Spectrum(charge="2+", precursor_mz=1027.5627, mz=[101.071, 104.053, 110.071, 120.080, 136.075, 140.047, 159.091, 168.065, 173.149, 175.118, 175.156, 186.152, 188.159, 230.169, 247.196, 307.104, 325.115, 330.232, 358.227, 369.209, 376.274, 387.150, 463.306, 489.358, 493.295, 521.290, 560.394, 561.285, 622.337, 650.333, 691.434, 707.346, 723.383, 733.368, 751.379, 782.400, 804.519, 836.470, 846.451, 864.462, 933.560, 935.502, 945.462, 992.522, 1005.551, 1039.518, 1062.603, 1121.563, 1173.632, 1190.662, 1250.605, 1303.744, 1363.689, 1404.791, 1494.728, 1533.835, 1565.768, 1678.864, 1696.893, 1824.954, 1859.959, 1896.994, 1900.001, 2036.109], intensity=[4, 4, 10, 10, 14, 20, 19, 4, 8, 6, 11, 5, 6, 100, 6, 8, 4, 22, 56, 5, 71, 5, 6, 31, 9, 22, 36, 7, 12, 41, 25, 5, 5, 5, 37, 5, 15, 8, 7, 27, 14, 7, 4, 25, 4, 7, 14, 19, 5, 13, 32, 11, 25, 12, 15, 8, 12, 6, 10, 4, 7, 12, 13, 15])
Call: [TMT6plex]-QYETLQEELMALK[TMT6plex]
Probability correct: 0.99
Not ruled out: n/a
Mods: a TMT 6/10/11-plex tag on the N-terminus and a TMT 6/10/11-plex tag on K13
Calculated mass: 2053.1171 Da
Precursor mass error: -3.1 ppm
Bonds covered: 12 of 12
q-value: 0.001
Source protein: Keratin, type I cytoskeletal 9 (KRT9, P35527)
Taxon: Homo sapiens
Stretches of unproven order: none
Peak labels: cleaved tag at 230.169, y1 at 376.274, b1 at 358.227, b3 at 650.333, b4 at 751.379, y3 at 560.394, b8 at 1250.605, y2 at 489.358, b5 at 864.462, y4 at 691.434, b6 at 992.522, b9 at 1363.689, a1 at 330.232, b2 at 521.290, b7 at 1121.563, y5 at 804.519, b10 at 1494.728, imm(Y) at 136.075, y7 at 1062.603, y6 at 933.560, y8 at 1190.662, b11 at 1565.768, y10 at 1404.791, a3 at 622.337, y9 at 1303.744, y12 at 1696.893, a2 at 493.295, y11 at 1533.835, a5 at 836.470, b5-H2O at 846.451, b12 at 1678.864, y8-NH3 at 1173.632, b4-H2O at 733.368, internal-QEE at 387.150, a4 at 723.383, imm(Q) at 101.071, imm(M) at 104.053

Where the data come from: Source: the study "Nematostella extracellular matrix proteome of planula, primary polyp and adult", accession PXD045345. Organism: Nematostella vectensis. The sample: material: decellularized mesoglea (extracellular matrix). Digestion enzyme: trypsin. Mass spectrometer used: Q Exactive.